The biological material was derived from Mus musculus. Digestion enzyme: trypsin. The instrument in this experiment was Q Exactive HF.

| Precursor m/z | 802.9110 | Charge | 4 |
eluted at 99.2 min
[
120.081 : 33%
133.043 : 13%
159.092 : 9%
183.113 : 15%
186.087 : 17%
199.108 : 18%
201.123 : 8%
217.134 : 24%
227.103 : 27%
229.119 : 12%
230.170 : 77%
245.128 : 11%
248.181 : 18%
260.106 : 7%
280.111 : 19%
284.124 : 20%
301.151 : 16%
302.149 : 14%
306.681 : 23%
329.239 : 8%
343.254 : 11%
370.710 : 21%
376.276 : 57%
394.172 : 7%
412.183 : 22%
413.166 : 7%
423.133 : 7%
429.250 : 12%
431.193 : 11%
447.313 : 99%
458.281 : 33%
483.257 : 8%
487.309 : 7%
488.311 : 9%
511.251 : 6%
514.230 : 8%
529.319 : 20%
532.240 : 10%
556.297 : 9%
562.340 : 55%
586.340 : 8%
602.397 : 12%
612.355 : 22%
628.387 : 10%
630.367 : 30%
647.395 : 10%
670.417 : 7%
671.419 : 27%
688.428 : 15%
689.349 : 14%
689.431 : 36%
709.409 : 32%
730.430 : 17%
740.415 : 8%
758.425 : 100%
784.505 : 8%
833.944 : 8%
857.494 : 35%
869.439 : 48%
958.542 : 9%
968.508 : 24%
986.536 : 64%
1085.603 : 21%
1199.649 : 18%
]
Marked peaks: 758.425 b5, 447.313 y2, 230.170 cleaved tag, 986.536 b7, 376.276 y1, 562.340 y3, 869.439 y5, 857.494 b6, 120.081 imm(F), 458.281 b2, 709.409 y4, 630.367 b4, 227.103 int(PE), 968.508 y6, 217.134 int(PF-CO), 412.183 int(PEGQ), 612.355 b4-H2O, 1085.603 b8, 284.124 int(PEG), 529.319 b3, 199.108 int(TP), 1199.649 b9, 730.430 a5, 186.087 int(GQ), 301.151 int(ATQ), 302.149 int(PFG), 133.043 imm(C(cam)), 229.119 int(VE), 343.254 b1, 431.193 int(PFGE), 245.128 int(PF), 532.240 int(PFGET), 958.542 a7, 201.123 int(VE-CO), 740.415 b5-H2O, 260.106 int(VC[Carbamidomethyl]), 423.133 int(C[Carbamidomethyl]FD), 511.251 int(PEGQV)
Proposed sequence: [TMT6plex]-IDATQVEVNPFGETPEGQVVC[Carbamidomethyl]FDAK[TMT6plex]
Confidence: 0.99
PTMs: a TMT 6/10/11-plex tag on the N-terminus, carbamidomethylation on C21 and a TMT 6/10/11-plex tag on K25
Chemical formula: C136[13C]8H224N32[15N]2O46S
Precursor error: -0.5 ppm
Matched intensity: 76%
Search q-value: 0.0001
Source protein: Succinate--CoA ligase [GDP-forming] subunit beta, mitochondrial (Suclg2, Q9Z2I8)
Taxon: Mus musculus